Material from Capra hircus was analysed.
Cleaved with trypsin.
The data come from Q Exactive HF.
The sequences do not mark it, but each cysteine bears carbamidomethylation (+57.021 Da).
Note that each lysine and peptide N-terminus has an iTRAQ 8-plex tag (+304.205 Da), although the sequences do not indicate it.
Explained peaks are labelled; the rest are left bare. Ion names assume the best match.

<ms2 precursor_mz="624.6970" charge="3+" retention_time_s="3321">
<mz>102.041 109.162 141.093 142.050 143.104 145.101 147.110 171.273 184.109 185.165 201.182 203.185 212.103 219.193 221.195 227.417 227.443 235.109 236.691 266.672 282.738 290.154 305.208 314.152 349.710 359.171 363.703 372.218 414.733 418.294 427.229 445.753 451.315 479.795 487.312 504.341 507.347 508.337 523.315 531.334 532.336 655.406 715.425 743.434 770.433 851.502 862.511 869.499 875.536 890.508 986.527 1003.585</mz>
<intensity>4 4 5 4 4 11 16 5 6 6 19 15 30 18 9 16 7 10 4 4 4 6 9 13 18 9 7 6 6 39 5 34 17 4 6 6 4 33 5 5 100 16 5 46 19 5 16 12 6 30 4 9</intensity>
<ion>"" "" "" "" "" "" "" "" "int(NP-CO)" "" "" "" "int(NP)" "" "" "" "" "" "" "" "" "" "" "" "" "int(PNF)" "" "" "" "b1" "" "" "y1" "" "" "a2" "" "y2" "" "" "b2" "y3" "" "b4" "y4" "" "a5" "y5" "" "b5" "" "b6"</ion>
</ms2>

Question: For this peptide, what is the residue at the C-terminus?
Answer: The residue is lysine (K).

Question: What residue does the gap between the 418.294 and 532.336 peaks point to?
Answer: It works out to 114.042, which fits asparagine (N) (residue mass 114.043).

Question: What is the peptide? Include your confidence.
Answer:
- LNPNFLVDFGK	99%